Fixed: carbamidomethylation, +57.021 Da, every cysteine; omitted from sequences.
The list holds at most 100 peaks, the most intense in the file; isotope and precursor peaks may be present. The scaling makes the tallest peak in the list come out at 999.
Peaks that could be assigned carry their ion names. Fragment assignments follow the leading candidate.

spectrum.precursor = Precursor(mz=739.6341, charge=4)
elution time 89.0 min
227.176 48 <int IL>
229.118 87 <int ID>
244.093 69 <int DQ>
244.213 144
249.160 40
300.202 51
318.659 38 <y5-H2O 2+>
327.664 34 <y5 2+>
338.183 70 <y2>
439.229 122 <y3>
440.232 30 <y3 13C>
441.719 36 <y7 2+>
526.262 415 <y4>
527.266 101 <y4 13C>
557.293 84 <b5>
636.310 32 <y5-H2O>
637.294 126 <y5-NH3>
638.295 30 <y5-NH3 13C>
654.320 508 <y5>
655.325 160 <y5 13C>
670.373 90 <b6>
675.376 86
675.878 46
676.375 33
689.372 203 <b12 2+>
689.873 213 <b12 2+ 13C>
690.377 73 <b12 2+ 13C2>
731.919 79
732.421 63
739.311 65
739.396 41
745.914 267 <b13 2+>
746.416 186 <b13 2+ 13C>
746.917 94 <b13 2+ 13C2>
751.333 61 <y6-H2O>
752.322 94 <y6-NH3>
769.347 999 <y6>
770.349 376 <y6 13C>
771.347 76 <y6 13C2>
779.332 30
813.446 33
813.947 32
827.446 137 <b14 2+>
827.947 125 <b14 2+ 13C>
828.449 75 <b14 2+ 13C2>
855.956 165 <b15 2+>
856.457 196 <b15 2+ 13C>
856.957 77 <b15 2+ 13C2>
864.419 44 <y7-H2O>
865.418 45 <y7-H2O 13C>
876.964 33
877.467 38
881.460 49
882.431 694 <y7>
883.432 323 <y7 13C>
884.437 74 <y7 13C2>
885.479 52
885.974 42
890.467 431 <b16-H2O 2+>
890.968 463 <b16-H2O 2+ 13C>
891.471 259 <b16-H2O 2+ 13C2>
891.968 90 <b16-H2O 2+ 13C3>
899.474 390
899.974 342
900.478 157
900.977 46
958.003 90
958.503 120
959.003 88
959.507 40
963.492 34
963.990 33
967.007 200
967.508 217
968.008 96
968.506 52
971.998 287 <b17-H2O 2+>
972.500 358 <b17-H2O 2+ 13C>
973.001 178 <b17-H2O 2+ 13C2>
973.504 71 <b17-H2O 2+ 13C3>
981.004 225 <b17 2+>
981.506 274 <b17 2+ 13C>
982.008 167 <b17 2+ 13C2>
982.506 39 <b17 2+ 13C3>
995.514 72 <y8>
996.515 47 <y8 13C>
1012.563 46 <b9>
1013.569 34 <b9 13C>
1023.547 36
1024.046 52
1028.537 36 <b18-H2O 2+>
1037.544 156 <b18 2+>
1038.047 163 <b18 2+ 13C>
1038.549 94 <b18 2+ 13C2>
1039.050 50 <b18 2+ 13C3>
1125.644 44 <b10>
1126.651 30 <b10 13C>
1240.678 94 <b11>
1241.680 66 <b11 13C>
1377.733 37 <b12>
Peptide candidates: {"KGEEILTQIIDHLYGSYIIDQSTYR": 0.99}
Mods: none | Chemical formula: C133H207N33O43 | Explained intensity: 78% | Bonds covered: 16 of 24 | Observed mass: 2954.507 Da

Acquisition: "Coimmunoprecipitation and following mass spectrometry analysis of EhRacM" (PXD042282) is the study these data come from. The sample was taken from Entamoeba histolytica HM-1:IMSS. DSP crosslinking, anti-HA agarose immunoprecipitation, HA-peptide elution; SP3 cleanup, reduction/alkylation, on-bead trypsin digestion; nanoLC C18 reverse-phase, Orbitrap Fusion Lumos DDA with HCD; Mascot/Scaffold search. Sample details: strain: HM-1:IMSS; material: trophozoites; genotype: empty vector (pEhEx-HA mock); treatment: DSP crosslinking; medium: BIS medium; extract: anti-HA co-immunoprecipitation eluate. Proteins were digested with trypsin. Source instrument: Orbitrap Fusion Lumos.